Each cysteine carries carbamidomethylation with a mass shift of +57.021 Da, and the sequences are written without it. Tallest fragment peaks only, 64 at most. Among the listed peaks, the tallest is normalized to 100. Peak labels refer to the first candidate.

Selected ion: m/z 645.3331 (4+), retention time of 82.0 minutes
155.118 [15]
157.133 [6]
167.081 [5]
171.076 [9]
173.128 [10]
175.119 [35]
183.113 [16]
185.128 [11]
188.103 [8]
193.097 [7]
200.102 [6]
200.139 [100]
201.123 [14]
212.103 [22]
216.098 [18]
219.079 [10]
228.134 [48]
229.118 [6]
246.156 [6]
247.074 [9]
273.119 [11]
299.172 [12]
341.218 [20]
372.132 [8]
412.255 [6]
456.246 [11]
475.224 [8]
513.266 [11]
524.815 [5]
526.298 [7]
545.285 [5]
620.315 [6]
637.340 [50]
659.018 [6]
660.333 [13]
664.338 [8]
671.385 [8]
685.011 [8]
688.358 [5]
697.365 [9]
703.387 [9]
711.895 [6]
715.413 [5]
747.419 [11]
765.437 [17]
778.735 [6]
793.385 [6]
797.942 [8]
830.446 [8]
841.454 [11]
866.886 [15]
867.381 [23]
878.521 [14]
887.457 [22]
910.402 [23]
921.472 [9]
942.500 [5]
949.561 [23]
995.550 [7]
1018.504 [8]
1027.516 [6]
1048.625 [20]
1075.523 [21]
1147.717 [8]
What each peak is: y1 +R 175.12, y5 637.34, y6 +K 765.44, y7 +L 878.52, y8 +A 949.56, y9 +V 1048.63, y9^2 524.82, y12^2 +QM(+15.99)V 711.90, y13^2 +A 747.42, y14^2 +T 797.94, y15^2 +S 841.45, y16^2 +C 921.47, y18^3 +PN 685.01, b2 +NI 228.13, b3 +I 341.22, b4 +A 412.26, b5 +N 526.30, y2-NH3 273.12, y5-NH3 620.32, y12-NH3^2 703.39, y13-CH4SO^2 715.41, y18-NH3^2 1018.50, y19-NH3^2 1075.52, a2 200.14, int. IA-CO 157.13, int. IA 185.13, int. AQ 200.10, int. NP 212.10, int. IAN 299.17, int. PNC 372.13
Shortlist:
- NIIANPNCSTAQM(+15.99)VVALKPLHDR: 99%
Modifications: oxidation on M13; Precursor mass error: -4.8 ppm; Share of listed intensity explained: 60%; Bonds covered: 15 of 22; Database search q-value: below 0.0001; Protein's organism: Ruegeria pomeroyi; Measured neutral mass: 2577.303 Da; Order not shown by the fragments: N1-I2, P6-N7, Q12-V14, P19-D22

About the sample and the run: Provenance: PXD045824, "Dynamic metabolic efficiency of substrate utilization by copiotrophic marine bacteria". Species in the dataset: Alteromonas macleodii and Ruegeria pomeroyi DSS-3. Sample details: strain: DSS-3; material: cells; medium: acetate. The proteins had been digested by trypsin. Mass spectrometer used: Orbitrap Fusion.